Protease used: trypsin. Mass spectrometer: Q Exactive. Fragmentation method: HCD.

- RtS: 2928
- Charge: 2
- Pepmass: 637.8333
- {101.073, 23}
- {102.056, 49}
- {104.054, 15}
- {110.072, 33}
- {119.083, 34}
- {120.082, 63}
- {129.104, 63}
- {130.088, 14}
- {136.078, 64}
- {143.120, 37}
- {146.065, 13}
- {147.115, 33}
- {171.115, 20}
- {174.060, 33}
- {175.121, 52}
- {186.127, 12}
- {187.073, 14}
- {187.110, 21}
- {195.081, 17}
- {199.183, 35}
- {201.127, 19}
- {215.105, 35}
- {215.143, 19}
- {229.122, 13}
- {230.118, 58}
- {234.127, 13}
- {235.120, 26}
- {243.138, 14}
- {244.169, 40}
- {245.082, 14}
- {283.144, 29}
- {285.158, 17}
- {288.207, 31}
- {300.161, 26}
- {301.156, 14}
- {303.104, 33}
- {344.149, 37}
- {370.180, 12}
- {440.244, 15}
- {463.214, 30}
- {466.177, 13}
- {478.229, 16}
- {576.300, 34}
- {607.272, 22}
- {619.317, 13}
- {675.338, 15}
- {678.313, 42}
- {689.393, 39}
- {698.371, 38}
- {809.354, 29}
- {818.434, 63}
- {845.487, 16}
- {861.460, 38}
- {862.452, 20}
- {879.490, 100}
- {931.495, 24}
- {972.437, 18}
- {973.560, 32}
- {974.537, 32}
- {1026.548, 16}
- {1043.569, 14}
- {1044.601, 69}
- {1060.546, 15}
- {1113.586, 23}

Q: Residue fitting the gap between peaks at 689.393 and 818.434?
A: The difference is 129.041, which corresponds to glutamate (E), residue mass 129.043.

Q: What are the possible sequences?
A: VDEIELLC(+57.02)QR (confident, 99%)

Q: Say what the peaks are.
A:
mz,ion
175.12,y_1
463.21,y_3
576.30,y_4
689.39,y_5
818.43,y_6
1060.55,y_8
215.11,b_2
344.15,b_3
187.11,a_2
101.07,Q immonium
102.06,E immonium

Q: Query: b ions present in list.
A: b2 and b3.

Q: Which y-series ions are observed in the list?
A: y1, y3, y4, y5, y6 and y8.

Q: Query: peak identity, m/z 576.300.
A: Peak m/z 576.300 -> y_4: the last 4 residues (LCQR), charge 1+.